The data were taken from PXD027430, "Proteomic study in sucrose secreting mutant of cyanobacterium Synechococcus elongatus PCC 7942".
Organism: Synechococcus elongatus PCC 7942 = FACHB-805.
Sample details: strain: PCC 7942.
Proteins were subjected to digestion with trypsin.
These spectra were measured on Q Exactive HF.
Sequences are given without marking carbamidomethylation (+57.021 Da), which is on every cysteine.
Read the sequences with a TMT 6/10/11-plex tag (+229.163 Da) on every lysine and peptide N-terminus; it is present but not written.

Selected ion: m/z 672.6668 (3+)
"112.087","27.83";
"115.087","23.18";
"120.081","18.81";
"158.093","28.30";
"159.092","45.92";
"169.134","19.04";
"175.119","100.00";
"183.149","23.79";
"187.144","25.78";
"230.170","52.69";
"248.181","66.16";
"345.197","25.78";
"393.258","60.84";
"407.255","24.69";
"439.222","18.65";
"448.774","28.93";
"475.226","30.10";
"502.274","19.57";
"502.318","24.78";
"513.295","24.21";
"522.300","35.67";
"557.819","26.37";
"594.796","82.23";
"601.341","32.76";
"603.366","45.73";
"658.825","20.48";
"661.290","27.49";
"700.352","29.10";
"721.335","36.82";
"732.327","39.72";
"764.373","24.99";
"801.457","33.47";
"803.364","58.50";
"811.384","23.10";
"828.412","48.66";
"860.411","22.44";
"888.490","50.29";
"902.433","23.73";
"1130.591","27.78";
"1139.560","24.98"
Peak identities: {"y1": 175.119, "y5": 700.352, "y6": 828.412, "y9": 1139.560, "b1": 345.197, "b4": 721.335, "b5++": 439.222, "b8++": 594.796, "b9++": 658.825, "b11++": 764.373, "y1-NH3": 158.093, "y6-NH3": 811.384, "b5-NH3": 860.411, "immonium R-NH3": 112.087, "immonium F": 120.081, "immonium W": 159.092, "intact tag": 230.170}
Candidate: DNFDRPVDQPNWQR
Conf.: 99%
Next best: none in contention
Modifications: only the fixed ones | Calculated monoisotopic mass: 2014.9812 Da | Mass error: -1.3 ppm | Matched intensity: 45% | Bonds covered: 7 of 13 | Protein: Uncharacterized protein (Synpcc7942_1646, Q31MP3) | Residues: 57-70 | Observed mass: 2014.979 Da | Residues whose order the peaks leave open: N2-D4, P6-D8, P10-N11, W12-Q13